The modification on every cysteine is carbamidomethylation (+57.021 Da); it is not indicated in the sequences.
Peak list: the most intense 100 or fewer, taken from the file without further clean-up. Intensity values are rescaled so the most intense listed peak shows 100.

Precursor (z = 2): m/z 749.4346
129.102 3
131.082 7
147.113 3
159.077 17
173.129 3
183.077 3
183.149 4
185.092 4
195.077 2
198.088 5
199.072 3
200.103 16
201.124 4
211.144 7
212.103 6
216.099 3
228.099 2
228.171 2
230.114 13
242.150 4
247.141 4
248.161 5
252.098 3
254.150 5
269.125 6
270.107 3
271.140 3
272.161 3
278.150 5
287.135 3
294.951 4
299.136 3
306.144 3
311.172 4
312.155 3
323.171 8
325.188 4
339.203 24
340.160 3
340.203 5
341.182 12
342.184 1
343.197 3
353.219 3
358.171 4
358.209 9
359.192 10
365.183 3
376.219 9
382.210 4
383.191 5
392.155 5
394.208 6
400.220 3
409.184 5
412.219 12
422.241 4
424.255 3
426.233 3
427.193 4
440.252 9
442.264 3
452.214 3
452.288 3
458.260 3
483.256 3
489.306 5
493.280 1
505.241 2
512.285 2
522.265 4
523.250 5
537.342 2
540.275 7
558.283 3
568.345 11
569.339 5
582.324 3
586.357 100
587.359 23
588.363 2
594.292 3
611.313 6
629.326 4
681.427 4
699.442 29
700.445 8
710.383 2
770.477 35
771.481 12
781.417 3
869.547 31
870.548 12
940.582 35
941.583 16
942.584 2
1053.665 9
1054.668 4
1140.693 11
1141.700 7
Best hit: SAAQSLAVALPLQTK
Probability correct: 0.99
Modified residues: none
Cleavages seen: 13 of 14
Protein: Pleiotropic regulator 1 (PLRG1, O43660)
Location: 121-135
Taxon: Homo sapiens
Precursor neutral mass: 1496.855 Da
Residues whose order the peaks leave open: S1-A2
Fragment assignments: 129.102 -> y1-H2O+, 131.082 -> a2+, 147.113 -> y1+, 159.077 -> b2+, 173.129 -> internal SL-CO, 183.149 -> internal LP-CO, 198.088 -> internal QS-H2O, 200.103 -> internal AQ, 201.124 -> internal SL, 211.144 -> internal LP, 212.103 -> b3-H2O+, 216.099 -> internal QS, 230.114 -> b3+, 242.150 -> internal LQ, 248.161 -> y2+, 254.150 -> internal SLA-H2O, 269.125 -> internal AQS-H2O, 271.140 -> internal AAQ, 272.161 -> internal SLA, 287.135 -> internal AQS, 325.188 -> internal LQT-H2O, 339.203 -> internal PLQ, 340.160 -> b4-H2O+, 340.203 -> internal PLQ iso1, 343.197 -> internal LQT, 358.171 -> b4+, 358.209 -> y3-H2O+, 359.192 -> y3-NH3+, 376.219 -> y3+, 400.220 -> internal AQSL, 427.193 -> b5-H2O+, 440.252 -> internal PLQT, 452.288 -> internal LPLQ, 489.306 -> y4+, 540.275 -> b6-H2O+, 558.283 -> b6+, 568.345 -> y5-H2O+, 586.357 -> y5+, 587.359 -> y5+ iso1, 588.363 -> y5+ iso2, 611.313 -> b7-H2O+, 629.326 -> b7+, 681.427 -> y6-H2O+, 699.442 -> y6+, 700.445 -> y6+ iso1, 710.383 -> b8-H2O+, 770.477 -> y7+, 771.481 -> y7+ iso1, 781.417 -> b9-H2O+, 869.547 -> y8+, 870.548 -> y8+ iso1, 940.582 -> y9+, 941.583 -> y9+ iso1, 942.584 -> y9+ iso2, 1053.665 -> y10+, 1054.668 -> y10+ iso1, 1140.693 -> y11+, 1141.700 -> y11+ iso1

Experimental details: The sample was sourced from Homo sapiens. Peptide fragmentation: HCD.